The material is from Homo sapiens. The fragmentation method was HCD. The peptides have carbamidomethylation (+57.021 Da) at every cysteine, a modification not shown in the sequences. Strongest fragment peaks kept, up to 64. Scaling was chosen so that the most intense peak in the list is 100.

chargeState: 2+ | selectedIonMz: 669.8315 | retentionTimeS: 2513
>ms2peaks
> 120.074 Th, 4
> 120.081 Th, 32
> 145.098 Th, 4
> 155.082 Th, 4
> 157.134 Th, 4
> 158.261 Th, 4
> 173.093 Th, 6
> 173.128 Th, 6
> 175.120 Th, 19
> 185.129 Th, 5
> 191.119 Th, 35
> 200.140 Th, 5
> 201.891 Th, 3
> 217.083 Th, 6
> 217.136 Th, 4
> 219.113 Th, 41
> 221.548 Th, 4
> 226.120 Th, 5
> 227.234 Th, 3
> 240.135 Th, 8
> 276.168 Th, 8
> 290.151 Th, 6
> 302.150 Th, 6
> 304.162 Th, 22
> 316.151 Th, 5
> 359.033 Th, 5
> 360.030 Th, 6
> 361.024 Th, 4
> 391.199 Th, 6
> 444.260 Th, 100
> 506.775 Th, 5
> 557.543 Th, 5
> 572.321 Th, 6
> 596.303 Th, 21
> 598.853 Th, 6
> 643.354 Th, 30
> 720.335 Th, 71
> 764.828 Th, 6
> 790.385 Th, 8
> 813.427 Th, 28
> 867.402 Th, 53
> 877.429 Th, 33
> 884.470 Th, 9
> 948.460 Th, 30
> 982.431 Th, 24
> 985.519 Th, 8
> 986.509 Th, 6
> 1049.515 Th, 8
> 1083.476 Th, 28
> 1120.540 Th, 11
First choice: AFATASM[+15.9949]AQPATR
Match confidence: very strong
Chemical formula: C56H91N17O19S | Intensity explained: 55% | Source protein: Ribonuclease P protein subunit p25 (RPP25, Q9BUL9) | Organism: Homo sapiens | Order taken from the database: A1-F2, P10-A11
Annotation:
444.26: y4
219.11: b2
191.12: a2
877.43: y8
120.08: Imm-F
948.46: y9
643.35: y6
813.43: y8-CH4SO
175.12: y1
1120.54: y11
276.17: y2
790.39: y7
1049.52: y10
173.09: AT internal
572.32: y5
290.15: b3
391.20: b4
226.12: QP internal
155.08: AT-H2O internal
145.10: AT-CO internal